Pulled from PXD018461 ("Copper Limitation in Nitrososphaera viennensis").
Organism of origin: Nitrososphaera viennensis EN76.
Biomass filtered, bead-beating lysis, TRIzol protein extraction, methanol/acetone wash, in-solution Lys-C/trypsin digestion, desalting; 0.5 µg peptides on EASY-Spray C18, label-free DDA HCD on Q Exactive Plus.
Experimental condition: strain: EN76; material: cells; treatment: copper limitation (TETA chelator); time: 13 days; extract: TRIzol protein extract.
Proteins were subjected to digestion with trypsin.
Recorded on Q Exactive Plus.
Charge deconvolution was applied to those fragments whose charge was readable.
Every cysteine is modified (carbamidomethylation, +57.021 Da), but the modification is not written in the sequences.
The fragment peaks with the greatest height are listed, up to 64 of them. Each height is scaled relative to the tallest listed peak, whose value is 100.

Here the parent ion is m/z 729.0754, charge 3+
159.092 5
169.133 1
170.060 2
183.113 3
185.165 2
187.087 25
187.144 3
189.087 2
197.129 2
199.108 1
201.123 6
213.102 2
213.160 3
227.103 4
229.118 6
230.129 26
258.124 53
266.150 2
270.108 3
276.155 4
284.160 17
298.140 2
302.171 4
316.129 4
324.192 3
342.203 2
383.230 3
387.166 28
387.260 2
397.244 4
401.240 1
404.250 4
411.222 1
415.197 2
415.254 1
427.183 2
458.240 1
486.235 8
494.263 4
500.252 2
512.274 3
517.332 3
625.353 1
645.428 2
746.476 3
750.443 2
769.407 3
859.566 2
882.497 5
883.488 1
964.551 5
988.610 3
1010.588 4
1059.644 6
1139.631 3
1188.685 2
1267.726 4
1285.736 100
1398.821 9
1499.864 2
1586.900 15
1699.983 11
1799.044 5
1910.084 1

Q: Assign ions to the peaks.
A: y2 = 276.155, y3 = 404.250, y4 = 517.332, y5 = 645.428, y6 = 746.476, y7 = 859.566, y8 = 988.610, y9 = 1059.644, y10 = 1188.685, y11 = 1285.736, y12 = 1398.821, y13 = 1499.864, y13(2+) = 750.443, y14 = 1586.900, y15 = 1699.983, y16 = 1799.044, y17(2+) = 964.551, b2 = 258.124, b3 = 387.166, b4 = 486.235, y11-18 = 1267.726, a2 = 230.129, a4 = 458.240, internal LS-18 = 183.113, internal VL-28 = 185.165, internal ST = 189.087, internal PE-28 = 199.108, internal LS = 201.123, internal VL = 213.160, internal PE = 227.103, internal EV = 229.118, internal LST-18 = 284.160, internal PEA = 298.140, internal LST = 302.171, internal WE = 316.129, internal EVL-18 = 324.192, internal EVL = 342.203, internal VLST = 401.240, internal LPEA = 411.222, internal WEV = 415.197, internal LSTL = 415.254, internal PEAE = 427.183, Imm-W = 159.092

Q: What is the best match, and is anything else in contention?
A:
- AWEVLSTLPEAELTKIKEK: confident

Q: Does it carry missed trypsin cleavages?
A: Missed after K15 and K17; count 2.

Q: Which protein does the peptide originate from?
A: A-type ATP synthase subunit B (atpB, A0A060HSU8), residues 435 to 453.